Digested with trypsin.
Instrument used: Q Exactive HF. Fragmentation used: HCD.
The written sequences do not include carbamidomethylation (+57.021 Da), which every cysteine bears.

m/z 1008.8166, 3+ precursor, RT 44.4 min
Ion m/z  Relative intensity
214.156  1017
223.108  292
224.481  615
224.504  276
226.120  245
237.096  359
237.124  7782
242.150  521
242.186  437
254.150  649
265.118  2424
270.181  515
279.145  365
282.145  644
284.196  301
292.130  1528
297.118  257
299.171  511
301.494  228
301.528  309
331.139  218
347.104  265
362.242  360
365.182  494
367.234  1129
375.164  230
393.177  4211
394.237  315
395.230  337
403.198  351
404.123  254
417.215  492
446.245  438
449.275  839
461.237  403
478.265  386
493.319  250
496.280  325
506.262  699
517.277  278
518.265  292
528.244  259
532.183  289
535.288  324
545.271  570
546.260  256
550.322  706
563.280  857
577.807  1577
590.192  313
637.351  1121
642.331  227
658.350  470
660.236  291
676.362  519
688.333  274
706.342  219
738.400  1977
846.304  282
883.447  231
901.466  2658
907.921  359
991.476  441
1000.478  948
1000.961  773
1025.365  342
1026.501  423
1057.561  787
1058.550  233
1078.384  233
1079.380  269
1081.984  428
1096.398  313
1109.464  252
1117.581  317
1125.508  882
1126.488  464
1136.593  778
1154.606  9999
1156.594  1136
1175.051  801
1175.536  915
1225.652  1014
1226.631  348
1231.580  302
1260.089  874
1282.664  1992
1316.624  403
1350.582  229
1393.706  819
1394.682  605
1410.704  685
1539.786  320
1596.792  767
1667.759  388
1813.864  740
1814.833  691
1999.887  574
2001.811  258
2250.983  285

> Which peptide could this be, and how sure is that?
TYQIGIVSYGEGCGEQGAPGVYTSTSSKK [0.99]

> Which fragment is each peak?
214.156 (internal-QI-CO); 226.120 (internal-GAP); 237.124 (a2); 242.150 (internal-QI); 254.150 (internal-PGV); 265.118 (b2); 270.181 (internal-GIV); 284.196 (internal-IGI); 292.130 (internal-YQ); 299.171 (internal-QIG); 347.104 (internal-EGC); 362.242 (y3); 365.182 (a3); 375.164 (b3-H2O); 393.177 (b3); 404.123 (internal-GEGC); 417.215 (internal-PGVY); 449.275 (y4); 478.265 (a4); 506.262 (b4); 518.265 (internal-PGVYT); 535.288 (a5); 545.271 (b5-H2O); 546.260 (b5-NH3); 550.322 (y5); 563.280 (b5); 577.807 (y11 2+); 637.351 (y6); 658.350 (b6-H2O); 676.362 (b6); 738.400 (y7); 883.447 (y8-H2O); 901.466 (y8); 1057.561 (y10); 1081.984 (y21 2+); 1125.508 (y22 2+); 1136.593 (y11-H2O); 1154.606 (y11); 1175.051 (y23 2+); 1225.652 (y12); 1231.580 (y24 2+); 1260.089 (y25 2+); 1282.664 (y13); 1316.624 (y26 2+); 1393.706 (y14-NH3); 1410.704 (y14); 1539.786 (y15); 1596.792 (y16); 1813.864 (y18); 1999.887 (y20)

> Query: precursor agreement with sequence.
m/z calculated: 1008.8134. Resulting error: +3.2 ppm.

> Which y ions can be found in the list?
y3, y4, y5, y6, y7, y8, y10, y11, y12, y13, y14, y15, y16, y18, y20, y21, y22, y23, y24, y25 and y26.

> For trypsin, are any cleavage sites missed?
The sequence shows 1: after K28.

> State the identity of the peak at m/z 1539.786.
m/z 1539.786 is due to y15, that is, the last 15 residues (EQGAPGVYTSTSSKK), charge 1+.